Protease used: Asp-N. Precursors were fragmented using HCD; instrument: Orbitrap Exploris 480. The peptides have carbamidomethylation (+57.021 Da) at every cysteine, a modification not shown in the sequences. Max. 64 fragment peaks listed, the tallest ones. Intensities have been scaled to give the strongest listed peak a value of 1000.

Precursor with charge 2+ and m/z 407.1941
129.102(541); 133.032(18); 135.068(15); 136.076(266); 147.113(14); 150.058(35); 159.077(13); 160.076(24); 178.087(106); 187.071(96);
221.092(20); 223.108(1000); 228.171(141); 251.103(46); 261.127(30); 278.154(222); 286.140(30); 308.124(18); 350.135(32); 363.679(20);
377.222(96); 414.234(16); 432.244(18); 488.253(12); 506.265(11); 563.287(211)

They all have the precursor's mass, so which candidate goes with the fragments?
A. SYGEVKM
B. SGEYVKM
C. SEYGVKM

Candidate A: SYGEVKM.

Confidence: almost certain
Explained peaks:
m/z 136.076: imm Y
m/z 150.058: y1
m/z 159.077: internal GE-CO
m/z 187.071: internal GE
m/z 221.092: internal YG
m/z 223.108: a2
m/z 228.171: internal VK
m/z 251.103: b2
m/z 261.127: y2-NH3
m/z 278.154: y2
m/z 286.140: internal GEV
m/z 308.124: b3
m/z 350.135: internal YGE
m/z 363.679: y6^2
m/z 377.222: y3
m/z 414.234: internal GEVK
m/z 488.253: y4-H2O
m/z 506.265: y4
m/z 563.287: y5